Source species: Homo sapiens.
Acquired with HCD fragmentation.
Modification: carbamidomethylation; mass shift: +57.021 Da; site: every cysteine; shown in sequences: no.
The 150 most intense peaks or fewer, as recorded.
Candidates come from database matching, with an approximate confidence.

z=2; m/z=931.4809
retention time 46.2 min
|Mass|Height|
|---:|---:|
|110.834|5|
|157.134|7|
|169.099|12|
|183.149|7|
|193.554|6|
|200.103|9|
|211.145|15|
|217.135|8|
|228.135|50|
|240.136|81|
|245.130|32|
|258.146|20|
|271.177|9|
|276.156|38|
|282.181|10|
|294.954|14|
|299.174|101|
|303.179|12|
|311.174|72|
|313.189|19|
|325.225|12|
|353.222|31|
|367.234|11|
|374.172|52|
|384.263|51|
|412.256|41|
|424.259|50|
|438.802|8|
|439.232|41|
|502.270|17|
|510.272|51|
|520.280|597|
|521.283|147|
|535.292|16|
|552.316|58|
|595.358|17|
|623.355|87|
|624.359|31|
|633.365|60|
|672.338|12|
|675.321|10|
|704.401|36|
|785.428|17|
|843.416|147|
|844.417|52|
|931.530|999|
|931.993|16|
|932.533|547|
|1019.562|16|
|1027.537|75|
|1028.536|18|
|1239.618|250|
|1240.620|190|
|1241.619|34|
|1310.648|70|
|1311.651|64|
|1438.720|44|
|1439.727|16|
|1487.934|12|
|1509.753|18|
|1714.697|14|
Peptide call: LPAAAQAPDALPAGWEQR (confidence 99%)
Modifications: none
Elemental formula: C83H128N24O25
Theoretical neutral mass: 1860.9482 Da
Intensity explained: 35%
From protein: NEDD4-like E3 ubiquitin-protein ligase WWP2 (WWP2, O00308)
Residues: 292-309
Organism: Homo sapiens
Peak annotations: y2 = 303.179, y5 = 675.321, y7 = 843.416, y9 = 1027.537, y11 = 1239.618, y12 = 1310.648, y13 = 1438.720, y14 = 1509.753, b2 = 211.145, b3 = 282.181, b4 = 353.222, b5 = 424.259, b6 = 552.316, b7 = 623.355, b11 = 1019.562, b6-NH3 = 535.292, a2 = 183.149, a4 = 325.225, a7 = 595.358, int PAA = 240.136, int PAAA = 311.174, int PAAAQ = 439.232, int PAAAQA = 510.272, b7 13C = 624.359, y7 13C = 844.417, y9 13C = 1028.536, y11 13C = 1240.620, y11 13C2 = 1241.619, y12 13C = 1311.651, y13 13C = 1439.727